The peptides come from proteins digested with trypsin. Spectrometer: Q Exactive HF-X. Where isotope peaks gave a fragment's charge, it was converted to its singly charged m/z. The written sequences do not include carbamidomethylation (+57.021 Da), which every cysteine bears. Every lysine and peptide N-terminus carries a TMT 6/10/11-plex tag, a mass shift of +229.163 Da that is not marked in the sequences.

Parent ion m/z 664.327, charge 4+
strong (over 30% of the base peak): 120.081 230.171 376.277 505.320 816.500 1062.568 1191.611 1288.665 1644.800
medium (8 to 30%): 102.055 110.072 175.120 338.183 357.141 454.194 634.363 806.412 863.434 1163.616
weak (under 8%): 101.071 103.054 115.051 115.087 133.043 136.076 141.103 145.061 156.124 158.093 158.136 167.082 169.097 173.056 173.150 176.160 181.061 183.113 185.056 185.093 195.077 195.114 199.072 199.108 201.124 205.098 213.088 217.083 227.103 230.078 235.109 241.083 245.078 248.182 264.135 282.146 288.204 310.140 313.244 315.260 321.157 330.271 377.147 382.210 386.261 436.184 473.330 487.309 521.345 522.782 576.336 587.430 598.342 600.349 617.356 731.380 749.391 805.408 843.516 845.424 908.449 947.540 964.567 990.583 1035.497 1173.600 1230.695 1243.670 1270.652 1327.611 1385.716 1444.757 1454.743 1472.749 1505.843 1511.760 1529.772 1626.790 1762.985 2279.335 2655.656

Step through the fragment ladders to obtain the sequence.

The precursor at m/z 664.327 with charge 4+ has a neutral mass of 2653.279 Da.

y fragments, read from the C-terminus, starting with one water and one proton (19.018):
y1 376.277: +357.259 = K(+229.16)
y2 505.320: +129.043 = E
y3 634.363: +129.043 = E
y4 749.391: +115.028 = D
y5 806.412: +57.021 = G
y6 863.434: +57.022 = G
End of the y ladder to MH+: 1790.85 = a gap that this step does not resolve

b ions read from the N-terminal end; the starting point is a proton (1.007):
b1 587.430: +586.423 = K(+229.16) with the terminal +229.16
b3 816.500: +229.070 = tentatively D + N, order unknown
b4 947.540: +131.040 = M
b5 1062.568: +115.028 = D
b6 1191.611: +129.043 = E
b7 1288.665: +97.054 = P
b8 1385.716: +97.051 = P
b9 1472.749: +87.033 = S
b10 1529.772: +57.023 = G
b11 1644.800: +115.028 = D

Joining the ladders at b 1644.800 and y 863.434: 147.06 = F

So far the sequence reads K[229.070 Da]MDEPPSGDFGGDEEK, with masses in place of the unread parts.

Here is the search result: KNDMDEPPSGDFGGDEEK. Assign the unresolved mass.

229.070 = ND (calculated 229.070)
The peptide's calculated mass is 2653.279 Da.

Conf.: confident, 99%
Ion assignments: 1062.57 b(5) | 1191.61 b(6) | 120.08 immonium F | 376.28 y(1) | 230.17 tag ion | 1644.80 b(11) | 816.50 b(3) | 505.32 y(2) | 1288.67 b(7) | 454.19 int PPSGD | 1163.62 a(6) | 634.36 y(3) | 863.43 y(6) | 806.41 y(5) | 102.06 immonium E | 357.14 int PSGD | 1173.60 b(6)-H2O | 487.31 y(2)-H2O | 1626.79 b(11)-H2O | 947.54 b(4) | 245.08 int DE | 749.39 y(4) | 230.08 int ND | 227.10 int EP | 217.08 int DE-CO | 205.10 int FG | 173.06 int GD | 587.43 b(1) | 199.11 int EP-CO | 377.15 int GDFG | 1454.74 b(9)-H2O | 1472.75 b(9) | 282.15 int PPS | 115.05 int GG | 145.06 int SG | 1270.65 b(7)-H2O | 731.38 y(4)-H2O | 195.11 int PP | 264.14 int PPS-H2O | 845.42 y(6)-H2O | 1385.72 b(8) | 185.09 int PS | 1529.77 b(10) | 522.78 b(5)-H2O²⁺ | 1511.76 b(10)-H2O | 1444.76 a(9) | 167.08 int PS-H2O